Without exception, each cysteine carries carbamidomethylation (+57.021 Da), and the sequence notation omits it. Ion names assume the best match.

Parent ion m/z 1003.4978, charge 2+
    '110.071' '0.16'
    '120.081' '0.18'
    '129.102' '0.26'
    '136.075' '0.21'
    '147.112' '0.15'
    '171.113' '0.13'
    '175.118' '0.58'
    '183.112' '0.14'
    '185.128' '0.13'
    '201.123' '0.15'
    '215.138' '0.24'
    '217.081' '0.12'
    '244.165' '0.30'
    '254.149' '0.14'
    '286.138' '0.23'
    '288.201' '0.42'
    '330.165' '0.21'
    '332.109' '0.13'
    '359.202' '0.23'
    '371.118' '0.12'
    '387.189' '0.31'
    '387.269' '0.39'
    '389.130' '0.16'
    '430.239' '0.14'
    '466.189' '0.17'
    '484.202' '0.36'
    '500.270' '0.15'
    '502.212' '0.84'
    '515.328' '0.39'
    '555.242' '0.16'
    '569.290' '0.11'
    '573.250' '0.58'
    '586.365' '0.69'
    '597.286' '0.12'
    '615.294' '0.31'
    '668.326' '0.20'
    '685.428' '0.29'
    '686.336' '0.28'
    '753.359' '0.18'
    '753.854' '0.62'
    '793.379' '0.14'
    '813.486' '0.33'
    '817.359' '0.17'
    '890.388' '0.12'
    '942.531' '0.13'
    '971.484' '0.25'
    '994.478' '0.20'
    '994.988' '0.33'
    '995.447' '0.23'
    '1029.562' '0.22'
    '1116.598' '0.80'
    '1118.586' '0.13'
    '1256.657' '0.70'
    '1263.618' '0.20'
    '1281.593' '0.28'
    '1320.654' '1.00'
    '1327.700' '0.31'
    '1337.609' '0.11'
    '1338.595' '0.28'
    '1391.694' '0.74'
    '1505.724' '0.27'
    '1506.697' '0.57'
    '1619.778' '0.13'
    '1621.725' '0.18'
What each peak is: 175.118 = y1; 288.201 = y2; 387.269 = y3; 515.328 = y4; 586.365 = y5; 685.428 = y6; 813.486 = y7; 942.531 = y8; 1029.562 = y9; 1116.598 = y10; 1263.618 = y11; 1320.654 = y12; 1391.694 = y13; 1619.778 = y15; 171.113 = b2; 286.138 = b3; 387.189 = b4; 502.212 = b5; 615.294 = b6; 686.336 = b7; 890.388 = b9; 1256.657 = y12-CH4SO; 484.202 = b5-H2O; 597.286 = b6-H2O; 668.326 = b7-H2O; 994.478 = p-H2O++; 994.988 = p-NH3++; 185.128 = internal-LA; 217.081 = internal-DT; 330.165 = internal-TDL; 332.109 = internal-DTD; 389.130 = internal-GDTD
Possible peptides:
1) IGDTDLAGM[Oxidation]SSEQVAQVLR	very strong
Modifications: oxidation on M9
Theoretical neutral mass: 2004.9786 Da
Precursor mass error: +1.2 ppm
Cleavages seen: 17 of 18

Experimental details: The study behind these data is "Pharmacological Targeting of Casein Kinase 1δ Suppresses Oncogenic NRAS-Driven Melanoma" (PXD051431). Species sampled: Homo sapiens. Experimental condition: material: cells; treatment: bait: FLAG-S-USP46; extract: tandem affinity purification (anti-FLAG then S-protein). Digest: trypsin. Instrument: Q Exactive; fragmentation: HCD.